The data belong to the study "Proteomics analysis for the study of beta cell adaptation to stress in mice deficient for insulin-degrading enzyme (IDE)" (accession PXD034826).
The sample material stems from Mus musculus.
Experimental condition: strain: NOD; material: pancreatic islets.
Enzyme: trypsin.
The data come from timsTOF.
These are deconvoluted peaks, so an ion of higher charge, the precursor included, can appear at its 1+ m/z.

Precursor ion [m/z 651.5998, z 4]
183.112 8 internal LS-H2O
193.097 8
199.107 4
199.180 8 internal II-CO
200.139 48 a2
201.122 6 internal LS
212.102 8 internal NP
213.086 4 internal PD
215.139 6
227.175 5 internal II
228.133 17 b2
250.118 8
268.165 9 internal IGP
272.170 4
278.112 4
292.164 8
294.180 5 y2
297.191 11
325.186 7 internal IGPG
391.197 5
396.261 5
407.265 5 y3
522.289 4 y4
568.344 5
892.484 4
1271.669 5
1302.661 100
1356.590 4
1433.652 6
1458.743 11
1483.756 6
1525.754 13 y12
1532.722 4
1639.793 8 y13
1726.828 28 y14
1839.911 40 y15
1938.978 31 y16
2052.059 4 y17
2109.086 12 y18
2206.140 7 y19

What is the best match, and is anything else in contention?
NIIGPGLVLSNPDRPC[+57.0215]HQIDLFK
P(correct): 99%

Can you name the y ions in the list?
y2, y3, y4, y12, y13, y14, y15, y16, y17, y18 and y19.